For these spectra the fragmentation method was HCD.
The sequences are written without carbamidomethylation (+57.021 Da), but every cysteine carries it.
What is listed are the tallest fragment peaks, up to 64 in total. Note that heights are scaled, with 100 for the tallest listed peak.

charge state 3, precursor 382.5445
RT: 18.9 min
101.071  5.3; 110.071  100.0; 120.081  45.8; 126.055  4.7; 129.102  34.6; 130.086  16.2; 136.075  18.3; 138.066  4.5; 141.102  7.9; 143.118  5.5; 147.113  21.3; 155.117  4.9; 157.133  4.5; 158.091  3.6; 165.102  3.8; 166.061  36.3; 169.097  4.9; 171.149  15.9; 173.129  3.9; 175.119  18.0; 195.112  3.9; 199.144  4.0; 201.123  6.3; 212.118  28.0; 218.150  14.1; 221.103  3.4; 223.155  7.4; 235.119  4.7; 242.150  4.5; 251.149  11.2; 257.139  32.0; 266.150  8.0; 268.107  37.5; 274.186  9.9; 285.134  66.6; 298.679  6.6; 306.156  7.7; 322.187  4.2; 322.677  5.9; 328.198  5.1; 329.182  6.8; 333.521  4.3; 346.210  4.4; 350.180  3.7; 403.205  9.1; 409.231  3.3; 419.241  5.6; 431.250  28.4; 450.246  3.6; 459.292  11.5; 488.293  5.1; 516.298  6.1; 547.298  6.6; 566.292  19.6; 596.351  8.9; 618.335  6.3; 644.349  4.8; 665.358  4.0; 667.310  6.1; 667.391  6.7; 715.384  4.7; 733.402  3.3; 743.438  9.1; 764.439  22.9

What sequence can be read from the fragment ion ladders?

The precursor at m/z 382.5445 with charge 3+ has a neutral mass of 1144.612 Da.

Reading the y ions from the C-terminus, with water plus a proton (19.018) as the start:
y1 147.113: +128.095 = K
y2 218.150: +71.037 = A
y3 346.210: +128.060 = Q
y4 459.292: +113.082 = L/I
y5 596.351: +137.059 = H
y6 667.391: +71.040 = A
y7 764.439: +97.048 = P
Last y -> MH+ (whole peptide): 381.18 = a gap, left open

That gives [gap 381.18]PAHLQAK; these steps do not settle the rest. L = Leu or Ile.

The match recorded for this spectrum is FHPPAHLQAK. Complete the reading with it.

Gap 381.18 -> FHP (381.180)
The peptide's calculated mass is 1144.614 Da.

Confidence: 0.99
Peak labels:
  110.07 imm. H
  285.13 b2
  120.08 imm. F
  129.10 y1-H2O
  257.14 a2
  431.25 y8(2+)
  764.44 y7
  147.11 y1
  130.09 y1-NH3
  218.15 y2
  459.29 y4
  251.15 internal HL
  403.21 internal HPPA
  596.35 y5
  266.15 internal PPA
  141.10 internal PA-CO
  306.16 internal PAH
  223.16 internal HL-CO
  329.18 y3-NH3
  667.39 y6
  547.30 internal PAHLQ
  298.68 y5(2+)
  618.34 internal PAHLQA
  201.12 y2-NH3
  419.24 internal PAHL
  101.07 imm. Q
  328.20 y3-H2O
  169.10 internal PA
  644.35 internal PPAHLQ
  235.12 internal HP
  242.15 internal LQ
  346.21 y3
  333.52 y9(3+)
  322.19 internal AHL
  195.11 internal PP
  450.25 internal AHLQ